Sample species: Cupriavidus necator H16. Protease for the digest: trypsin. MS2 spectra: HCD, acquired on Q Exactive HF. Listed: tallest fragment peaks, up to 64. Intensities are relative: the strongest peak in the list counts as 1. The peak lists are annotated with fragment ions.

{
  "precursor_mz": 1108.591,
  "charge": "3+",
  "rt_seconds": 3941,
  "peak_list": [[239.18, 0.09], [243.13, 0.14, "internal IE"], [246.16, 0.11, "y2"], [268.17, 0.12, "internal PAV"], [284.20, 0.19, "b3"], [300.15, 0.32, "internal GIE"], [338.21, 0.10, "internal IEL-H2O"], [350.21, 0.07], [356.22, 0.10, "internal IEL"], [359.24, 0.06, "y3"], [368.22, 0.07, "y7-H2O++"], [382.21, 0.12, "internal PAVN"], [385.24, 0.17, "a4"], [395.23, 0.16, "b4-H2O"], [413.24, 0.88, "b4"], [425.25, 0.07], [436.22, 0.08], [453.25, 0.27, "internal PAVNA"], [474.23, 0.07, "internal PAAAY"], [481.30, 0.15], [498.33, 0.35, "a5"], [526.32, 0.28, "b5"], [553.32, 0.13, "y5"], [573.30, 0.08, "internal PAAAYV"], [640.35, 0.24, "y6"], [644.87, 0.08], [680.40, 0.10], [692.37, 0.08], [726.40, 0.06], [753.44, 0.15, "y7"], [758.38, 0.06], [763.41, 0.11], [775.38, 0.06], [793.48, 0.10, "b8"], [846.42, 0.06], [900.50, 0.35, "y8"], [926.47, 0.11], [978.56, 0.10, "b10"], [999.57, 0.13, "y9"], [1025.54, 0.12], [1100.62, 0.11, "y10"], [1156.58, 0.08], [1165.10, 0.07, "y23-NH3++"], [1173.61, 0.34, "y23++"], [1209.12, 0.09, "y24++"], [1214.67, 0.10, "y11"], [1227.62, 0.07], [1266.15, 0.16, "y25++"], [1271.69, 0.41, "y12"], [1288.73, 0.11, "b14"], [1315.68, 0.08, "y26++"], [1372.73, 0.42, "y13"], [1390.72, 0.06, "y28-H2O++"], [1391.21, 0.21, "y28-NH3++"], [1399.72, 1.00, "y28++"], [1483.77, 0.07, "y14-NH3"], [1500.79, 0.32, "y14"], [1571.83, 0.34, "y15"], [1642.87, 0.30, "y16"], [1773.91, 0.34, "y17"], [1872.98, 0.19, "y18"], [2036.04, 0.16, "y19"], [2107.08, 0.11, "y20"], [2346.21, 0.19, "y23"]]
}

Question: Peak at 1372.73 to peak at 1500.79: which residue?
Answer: They sit 128.06 apart, and that matches glutamine (Q) (residue mass 128.06).

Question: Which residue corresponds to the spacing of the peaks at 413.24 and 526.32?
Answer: The distance between the peaks is 113.08, which fits the residue mass of leucine or isoleucine (L/I), 113.08.

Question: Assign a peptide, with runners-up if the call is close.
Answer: LGIELPAVNAPAAAYVMAAQTGNTVFLSGHIAR
Estimated probability: 0.99
Lower-ranked matches: n/a

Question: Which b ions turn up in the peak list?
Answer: b3, b4, b5, b8, b10 and b14.